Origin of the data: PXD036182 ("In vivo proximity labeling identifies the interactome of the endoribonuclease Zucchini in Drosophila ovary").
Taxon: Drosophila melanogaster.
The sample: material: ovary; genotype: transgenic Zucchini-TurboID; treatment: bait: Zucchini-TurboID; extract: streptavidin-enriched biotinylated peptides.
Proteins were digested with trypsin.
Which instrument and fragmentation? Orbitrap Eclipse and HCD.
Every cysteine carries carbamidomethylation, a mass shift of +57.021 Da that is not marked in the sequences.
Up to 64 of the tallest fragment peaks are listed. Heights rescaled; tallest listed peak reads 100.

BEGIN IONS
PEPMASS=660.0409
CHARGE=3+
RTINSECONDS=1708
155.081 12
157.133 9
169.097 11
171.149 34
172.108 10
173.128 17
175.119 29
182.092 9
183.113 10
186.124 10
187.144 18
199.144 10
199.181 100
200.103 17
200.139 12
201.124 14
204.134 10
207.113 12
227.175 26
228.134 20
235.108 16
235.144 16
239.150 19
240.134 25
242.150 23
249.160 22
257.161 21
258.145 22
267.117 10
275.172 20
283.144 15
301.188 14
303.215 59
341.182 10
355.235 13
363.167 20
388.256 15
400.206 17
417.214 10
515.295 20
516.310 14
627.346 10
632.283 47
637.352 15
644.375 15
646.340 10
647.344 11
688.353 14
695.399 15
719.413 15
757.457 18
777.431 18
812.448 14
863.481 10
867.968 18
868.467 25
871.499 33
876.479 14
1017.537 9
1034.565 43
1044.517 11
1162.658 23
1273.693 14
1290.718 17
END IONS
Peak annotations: 199.18 a2 | 1034.57 y8 | 871.50 y7 | 227.18 b2 | 868.47 y14-NH3 2+ iso1 | 1162.66 y9 | 258.15 y2-NH3 | 257.16 y2-H2O | 363.17 QAY internal | 275.17 y2 | 867.97 y14-NH3 2+ | 757.46 y6 | 1290.72 y10 | 388.26 y3 | 644.38 y5 | 695.40 y11 2+ | 637.35 y10-NH3 2+ | 876.48 y14 2+ | 1273.69 y10-NH3 | 516.31 y4 | 812.45 y13 2+ | 355.24 b3 | 627.35 y5-NH3 | 1017.54 y8-NH3
Top candidate: LIQAYVQKYNLQQLQK, probability 99%
PTMs: none
Chemical formula: C91H148N24O25
Matched intensity: 44%
Bonds covered: 12 of 15
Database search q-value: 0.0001
Residues the ladder does not order: A4-Y5, Q15-K16